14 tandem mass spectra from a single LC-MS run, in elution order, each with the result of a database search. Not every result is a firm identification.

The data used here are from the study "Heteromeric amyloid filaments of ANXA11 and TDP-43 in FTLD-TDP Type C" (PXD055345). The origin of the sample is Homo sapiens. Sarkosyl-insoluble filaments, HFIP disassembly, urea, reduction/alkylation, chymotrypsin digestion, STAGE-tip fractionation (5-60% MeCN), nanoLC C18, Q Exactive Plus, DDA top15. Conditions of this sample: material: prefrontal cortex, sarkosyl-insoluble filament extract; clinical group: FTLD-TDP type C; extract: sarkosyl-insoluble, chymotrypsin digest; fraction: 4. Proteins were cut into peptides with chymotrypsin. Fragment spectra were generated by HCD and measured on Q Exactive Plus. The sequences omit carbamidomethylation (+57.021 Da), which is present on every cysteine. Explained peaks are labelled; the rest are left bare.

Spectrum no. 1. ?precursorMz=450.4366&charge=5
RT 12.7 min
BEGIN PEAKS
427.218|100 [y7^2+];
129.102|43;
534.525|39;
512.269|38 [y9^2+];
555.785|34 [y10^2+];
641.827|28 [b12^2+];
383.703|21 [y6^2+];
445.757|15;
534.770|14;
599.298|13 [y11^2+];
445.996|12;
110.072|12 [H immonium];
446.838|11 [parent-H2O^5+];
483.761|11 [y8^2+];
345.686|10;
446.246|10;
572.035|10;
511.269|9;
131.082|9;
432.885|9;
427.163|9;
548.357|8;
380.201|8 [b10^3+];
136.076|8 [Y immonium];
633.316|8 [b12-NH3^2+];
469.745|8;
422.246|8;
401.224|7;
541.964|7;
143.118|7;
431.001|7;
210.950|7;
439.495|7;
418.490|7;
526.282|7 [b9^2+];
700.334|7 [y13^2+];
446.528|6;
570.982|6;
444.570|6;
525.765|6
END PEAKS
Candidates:
- LHRGEKKN[+0.9840]SSSGISGSQRRY (good)
Mass error: -0.1 ppm
Share of listed intensity explained: 51%
Protein's organism: Homo sapiens

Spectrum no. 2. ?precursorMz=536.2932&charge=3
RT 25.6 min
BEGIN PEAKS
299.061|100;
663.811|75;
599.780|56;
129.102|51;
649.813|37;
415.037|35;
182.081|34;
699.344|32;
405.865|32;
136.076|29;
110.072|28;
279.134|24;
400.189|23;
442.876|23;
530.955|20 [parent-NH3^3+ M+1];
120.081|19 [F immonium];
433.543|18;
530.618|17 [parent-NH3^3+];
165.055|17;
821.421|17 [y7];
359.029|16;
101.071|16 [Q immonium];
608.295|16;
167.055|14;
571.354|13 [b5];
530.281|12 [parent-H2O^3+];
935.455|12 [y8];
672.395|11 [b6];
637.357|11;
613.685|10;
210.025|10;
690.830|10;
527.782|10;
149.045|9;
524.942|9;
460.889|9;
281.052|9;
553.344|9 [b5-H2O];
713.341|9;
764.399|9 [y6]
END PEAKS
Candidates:
- RIISTTNGGQERKF (good)
Mass error: -0.6 ppm
Share of listed intensity explained: 17%
Protein's organism: Homo sapiens

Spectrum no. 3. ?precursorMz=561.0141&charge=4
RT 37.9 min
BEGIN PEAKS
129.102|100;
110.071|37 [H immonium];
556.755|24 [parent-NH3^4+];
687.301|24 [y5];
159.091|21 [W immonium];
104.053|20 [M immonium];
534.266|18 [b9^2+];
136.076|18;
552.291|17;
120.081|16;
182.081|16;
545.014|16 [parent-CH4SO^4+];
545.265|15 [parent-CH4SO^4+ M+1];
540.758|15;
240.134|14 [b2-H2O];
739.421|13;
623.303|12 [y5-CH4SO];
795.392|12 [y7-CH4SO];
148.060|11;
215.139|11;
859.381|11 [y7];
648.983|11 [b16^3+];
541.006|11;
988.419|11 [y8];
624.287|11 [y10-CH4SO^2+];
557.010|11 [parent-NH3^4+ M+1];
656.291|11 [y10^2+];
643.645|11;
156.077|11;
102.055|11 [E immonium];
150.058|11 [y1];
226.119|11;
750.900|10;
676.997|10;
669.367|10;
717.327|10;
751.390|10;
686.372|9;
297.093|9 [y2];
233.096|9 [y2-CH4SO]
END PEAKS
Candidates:
- KEINKMADHWETAPRHM[+15.9949]M (fair)
- KEINKMADHWETAPRHMM[+15.9949] (speculative)
Protein's organism: Homo sapiens

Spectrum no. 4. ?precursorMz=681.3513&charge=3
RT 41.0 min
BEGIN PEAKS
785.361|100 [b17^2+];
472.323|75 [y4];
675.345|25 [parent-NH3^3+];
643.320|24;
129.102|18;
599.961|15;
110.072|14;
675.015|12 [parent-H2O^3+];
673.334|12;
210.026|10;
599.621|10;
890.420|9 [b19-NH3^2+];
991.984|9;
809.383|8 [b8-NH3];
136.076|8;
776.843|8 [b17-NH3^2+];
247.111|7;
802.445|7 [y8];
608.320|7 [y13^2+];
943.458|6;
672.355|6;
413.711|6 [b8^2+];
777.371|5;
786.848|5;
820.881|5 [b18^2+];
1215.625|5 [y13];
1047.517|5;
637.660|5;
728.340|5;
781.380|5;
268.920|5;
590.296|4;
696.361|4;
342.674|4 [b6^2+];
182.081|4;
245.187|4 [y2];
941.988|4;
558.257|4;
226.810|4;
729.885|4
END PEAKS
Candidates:
- RGCGPRAAPASSAGASDARLL at M+1 (good)
Share of listed intensity explained: 58%
Protein's organism: Homo sapiens

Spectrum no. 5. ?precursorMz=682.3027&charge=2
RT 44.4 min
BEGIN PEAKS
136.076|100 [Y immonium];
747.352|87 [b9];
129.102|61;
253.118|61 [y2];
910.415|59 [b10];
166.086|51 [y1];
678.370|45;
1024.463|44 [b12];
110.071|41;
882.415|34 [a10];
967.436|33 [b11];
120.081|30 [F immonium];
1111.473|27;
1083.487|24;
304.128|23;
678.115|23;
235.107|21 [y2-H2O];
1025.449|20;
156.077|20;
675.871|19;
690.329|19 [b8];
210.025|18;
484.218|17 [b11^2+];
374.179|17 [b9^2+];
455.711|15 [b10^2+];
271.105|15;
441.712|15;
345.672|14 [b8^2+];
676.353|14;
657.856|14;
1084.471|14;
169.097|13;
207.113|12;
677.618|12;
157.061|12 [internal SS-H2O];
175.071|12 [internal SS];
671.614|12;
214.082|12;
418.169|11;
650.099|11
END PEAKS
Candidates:
- R[+28.0313]GGYGGGGGYGGSSF (fair)

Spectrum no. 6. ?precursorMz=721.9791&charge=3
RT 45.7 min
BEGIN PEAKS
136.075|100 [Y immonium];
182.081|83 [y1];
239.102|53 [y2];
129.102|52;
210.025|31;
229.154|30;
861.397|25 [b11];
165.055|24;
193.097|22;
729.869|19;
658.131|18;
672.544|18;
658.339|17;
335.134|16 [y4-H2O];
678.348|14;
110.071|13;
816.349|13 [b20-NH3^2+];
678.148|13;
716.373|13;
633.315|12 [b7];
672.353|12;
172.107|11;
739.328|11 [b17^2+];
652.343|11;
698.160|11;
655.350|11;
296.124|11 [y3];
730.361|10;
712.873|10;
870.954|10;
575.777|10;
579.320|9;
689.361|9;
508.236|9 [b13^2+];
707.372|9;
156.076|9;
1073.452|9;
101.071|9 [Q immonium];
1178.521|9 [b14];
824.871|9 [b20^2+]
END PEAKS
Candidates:
- GGGR[+28.0313]GGYGGGGPGYGNQGGGYGGGY (speculative)

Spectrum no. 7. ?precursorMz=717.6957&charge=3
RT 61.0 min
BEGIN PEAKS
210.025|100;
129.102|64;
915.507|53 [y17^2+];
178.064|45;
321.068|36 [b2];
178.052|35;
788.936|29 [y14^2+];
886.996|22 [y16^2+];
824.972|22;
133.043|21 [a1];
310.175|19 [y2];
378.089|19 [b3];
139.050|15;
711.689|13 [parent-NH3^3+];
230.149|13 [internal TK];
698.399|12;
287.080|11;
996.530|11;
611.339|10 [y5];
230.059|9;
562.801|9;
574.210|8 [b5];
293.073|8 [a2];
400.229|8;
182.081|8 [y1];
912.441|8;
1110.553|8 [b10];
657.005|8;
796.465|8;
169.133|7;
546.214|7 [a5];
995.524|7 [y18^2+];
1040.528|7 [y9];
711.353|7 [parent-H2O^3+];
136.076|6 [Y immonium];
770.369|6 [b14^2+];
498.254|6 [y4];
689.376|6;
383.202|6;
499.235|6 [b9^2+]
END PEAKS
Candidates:
- CCGPVPVRAIKEGDLSTKY at M+1 (firm)
Share of listed intensity explained: 45%
Protein's organism: Homo sapiens

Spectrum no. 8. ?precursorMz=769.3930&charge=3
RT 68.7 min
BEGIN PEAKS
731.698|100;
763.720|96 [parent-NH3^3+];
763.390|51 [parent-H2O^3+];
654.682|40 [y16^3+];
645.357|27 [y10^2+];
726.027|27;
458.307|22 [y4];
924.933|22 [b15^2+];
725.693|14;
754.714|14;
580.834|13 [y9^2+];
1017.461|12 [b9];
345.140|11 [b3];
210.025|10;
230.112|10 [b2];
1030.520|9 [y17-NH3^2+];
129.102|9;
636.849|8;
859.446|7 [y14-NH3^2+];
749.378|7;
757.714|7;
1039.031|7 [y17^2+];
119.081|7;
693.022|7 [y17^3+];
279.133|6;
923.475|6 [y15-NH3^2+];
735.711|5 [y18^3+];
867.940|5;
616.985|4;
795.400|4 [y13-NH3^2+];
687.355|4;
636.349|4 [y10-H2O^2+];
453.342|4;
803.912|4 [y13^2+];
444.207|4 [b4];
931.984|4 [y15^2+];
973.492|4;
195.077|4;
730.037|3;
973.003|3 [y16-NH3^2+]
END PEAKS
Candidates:
- TQDVQKAMDERRFQDAVRL (good)
Mass error: -1.1 ppm
Share of listed intensity explained: 61%
Protein's organism: Homo sapiens

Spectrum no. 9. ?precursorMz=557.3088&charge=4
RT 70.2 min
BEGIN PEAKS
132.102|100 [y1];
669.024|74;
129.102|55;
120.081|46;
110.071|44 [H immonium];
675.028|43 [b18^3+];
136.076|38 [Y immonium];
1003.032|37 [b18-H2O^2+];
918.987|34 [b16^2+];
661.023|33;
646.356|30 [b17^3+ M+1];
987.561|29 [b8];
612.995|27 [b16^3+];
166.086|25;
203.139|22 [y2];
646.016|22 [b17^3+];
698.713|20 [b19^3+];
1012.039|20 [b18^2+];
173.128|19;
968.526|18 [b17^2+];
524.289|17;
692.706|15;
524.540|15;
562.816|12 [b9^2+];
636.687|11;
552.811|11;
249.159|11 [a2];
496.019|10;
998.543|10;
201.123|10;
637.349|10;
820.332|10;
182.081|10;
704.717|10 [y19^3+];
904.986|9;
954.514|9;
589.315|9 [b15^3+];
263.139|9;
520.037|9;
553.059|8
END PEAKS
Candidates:
- IYNRVVLEHEEVRAGAVSAL at M+1 (good)
Share of listed intensity explained: 55%
Protein's organism: Homo sapiens

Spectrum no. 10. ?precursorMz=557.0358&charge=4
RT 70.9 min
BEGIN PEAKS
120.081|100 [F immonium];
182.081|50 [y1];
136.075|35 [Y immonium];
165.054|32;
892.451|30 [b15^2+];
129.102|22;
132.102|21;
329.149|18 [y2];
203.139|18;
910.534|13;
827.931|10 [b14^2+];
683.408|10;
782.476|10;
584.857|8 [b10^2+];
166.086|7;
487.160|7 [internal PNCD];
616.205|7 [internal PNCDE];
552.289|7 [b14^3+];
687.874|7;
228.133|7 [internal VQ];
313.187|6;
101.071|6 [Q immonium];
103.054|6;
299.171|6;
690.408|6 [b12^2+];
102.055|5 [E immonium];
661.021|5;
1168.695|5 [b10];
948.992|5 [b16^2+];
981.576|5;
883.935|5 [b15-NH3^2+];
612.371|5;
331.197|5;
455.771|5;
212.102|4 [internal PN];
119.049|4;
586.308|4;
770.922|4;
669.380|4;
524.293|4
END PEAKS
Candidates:
- KNEITKKVQVPNCDEIFY (good)
Mass error: -2.6 ppm
Share of listed intensity explained: 61%
Protein's organism: Homo sapiens

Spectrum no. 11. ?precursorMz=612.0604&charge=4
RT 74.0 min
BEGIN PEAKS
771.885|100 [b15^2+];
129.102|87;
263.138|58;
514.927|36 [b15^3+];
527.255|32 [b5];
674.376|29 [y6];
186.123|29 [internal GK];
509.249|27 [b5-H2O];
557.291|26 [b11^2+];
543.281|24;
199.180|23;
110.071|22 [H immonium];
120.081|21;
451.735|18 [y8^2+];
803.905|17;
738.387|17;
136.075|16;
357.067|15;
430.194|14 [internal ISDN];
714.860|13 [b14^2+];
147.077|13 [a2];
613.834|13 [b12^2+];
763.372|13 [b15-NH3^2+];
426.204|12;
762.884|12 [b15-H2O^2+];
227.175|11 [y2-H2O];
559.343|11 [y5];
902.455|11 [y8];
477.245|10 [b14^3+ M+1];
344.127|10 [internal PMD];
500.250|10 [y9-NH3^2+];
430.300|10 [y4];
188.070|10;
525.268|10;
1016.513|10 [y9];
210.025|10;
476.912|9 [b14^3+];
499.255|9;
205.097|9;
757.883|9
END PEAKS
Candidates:
- SSKSHPGPVVHISDNPMDEGKLL at M+1 (good)
Share of listed intensity explained: 59%
Protein's organism: Homo sapiens

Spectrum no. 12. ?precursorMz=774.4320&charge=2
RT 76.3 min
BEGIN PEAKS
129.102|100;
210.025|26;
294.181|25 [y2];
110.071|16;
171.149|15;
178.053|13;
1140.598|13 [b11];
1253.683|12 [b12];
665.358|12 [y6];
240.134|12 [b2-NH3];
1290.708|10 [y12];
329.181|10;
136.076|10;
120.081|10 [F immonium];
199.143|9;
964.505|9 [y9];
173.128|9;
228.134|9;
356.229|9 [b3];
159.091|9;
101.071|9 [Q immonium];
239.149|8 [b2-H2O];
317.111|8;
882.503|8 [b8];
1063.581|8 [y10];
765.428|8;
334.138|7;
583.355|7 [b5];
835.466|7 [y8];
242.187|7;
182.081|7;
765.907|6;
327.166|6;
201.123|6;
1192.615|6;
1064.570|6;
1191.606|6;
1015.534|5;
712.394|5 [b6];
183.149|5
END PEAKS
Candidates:
- KQVQVEGLSGNIKF at M+1 (firm)
Share of listed intensity explained: 35%
Protein's organism: Homo sapiens

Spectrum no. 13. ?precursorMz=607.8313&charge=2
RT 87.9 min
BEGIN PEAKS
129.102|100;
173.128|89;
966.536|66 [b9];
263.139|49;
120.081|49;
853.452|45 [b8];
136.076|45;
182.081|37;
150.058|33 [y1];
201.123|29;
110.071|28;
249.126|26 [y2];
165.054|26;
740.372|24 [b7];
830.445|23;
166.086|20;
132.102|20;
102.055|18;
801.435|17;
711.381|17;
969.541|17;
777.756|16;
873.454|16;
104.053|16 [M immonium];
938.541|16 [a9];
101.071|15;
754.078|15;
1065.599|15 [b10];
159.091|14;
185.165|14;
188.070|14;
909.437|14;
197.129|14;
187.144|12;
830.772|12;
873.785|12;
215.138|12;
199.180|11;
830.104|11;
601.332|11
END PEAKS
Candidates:
- NSLGRPDILVM (fair)
- TFLLSSRLFM (speculative)

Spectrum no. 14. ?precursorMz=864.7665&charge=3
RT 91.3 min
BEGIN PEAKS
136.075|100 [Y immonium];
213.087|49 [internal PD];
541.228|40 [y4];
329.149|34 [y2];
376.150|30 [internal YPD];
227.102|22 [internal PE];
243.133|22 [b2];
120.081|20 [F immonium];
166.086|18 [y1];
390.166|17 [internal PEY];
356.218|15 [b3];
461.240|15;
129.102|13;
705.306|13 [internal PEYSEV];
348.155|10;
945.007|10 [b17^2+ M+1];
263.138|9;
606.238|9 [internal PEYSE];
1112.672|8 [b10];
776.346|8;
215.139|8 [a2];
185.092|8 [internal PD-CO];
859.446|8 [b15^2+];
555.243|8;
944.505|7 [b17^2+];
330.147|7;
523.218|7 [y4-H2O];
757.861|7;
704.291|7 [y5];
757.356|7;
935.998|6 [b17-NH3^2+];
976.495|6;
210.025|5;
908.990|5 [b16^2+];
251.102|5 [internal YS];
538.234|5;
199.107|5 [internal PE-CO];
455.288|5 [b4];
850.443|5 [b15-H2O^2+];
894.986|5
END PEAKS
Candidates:
- IEIVKNTKSVPEYSEVAYPDYF at M+1 (good)
Share of listed intensity explained: 82%
Protein's organism: Homo sapiens